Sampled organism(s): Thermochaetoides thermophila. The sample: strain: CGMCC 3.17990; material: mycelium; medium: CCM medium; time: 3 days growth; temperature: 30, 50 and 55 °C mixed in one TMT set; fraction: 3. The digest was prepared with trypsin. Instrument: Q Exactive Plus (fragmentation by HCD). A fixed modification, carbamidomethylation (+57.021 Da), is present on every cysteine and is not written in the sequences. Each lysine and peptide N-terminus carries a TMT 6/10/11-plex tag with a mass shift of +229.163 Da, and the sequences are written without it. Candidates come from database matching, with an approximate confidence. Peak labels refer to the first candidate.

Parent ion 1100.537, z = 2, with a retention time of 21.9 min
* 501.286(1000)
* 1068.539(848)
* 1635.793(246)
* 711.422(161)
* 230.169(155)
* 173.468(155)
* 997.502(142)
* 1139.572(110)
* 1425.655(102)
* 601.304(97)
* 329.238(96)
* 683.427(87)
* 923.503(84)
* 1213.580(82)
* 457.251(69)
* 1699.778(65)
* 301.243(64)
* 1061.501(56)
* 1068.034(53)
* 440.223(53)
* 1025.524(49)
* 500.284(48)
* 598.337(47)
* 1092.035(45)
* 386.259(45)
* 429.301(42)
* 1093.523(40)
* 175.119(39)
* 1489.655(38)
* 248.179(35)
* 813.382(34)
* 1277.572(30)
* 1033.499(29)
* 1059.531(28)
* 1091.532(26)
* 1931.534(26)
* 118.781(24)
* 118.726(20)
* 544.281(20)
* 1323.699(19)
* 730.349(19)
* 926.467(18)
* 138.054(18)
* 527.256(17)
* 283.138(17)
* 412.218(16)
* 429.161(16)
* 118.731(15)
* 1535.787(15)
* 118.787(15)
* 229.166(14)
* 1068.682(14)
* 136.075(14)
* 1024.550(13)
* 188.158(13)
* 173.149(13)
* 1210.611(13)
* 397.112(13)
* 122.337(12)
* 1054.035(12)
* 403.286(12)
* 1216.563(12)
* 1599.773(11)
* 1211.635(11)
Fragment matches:
ion	m/z
b3+	501.286
precursor-CH4SO++	1068.539
y16-CH4SO+	1635.793
b5+	711.422
intact tag	230.169
y10-CH4SO+	997.502
b9+	1139.572
y14-CH4SO+	1425.655
y6+	601.304
b1+	329.238
a5+	683.427
b7+	923.503
y12-CH4SO+	1213.580
y4+	457.251
y16+	1699.778
a1+	301.243
y10+	1061.501
y4-NH3+	440.223
b4+	598.337
precursor-NH3++	1092.035
b2+	386.259
y1+	175.119
y14+	1489.655
y8-CH4SO+	813.382
y12+	1277.572
precursor-H2O++	1091.532
y5+	544.281
b11+	1323.699
y7+	730.349
y9-CH4SO+	926.467
y5-NH3+	527.256
int. PGQ	283.138
int. PDTD	429.161
b8+	1024.550
b10+	1210.611
b13+	1599.773
ID: VGDPLPDTDALM[+15.9949]EGSPGQR 0.99
PTMs: oxidation on M12 | Formula: C89[13C]4H151N24[15N]O34S | Calculated monoisotopic mass: 2199.0681 Da | Intensity explained: 84% | Residues whose order the peaks leave open: P6-D7, P16-Q18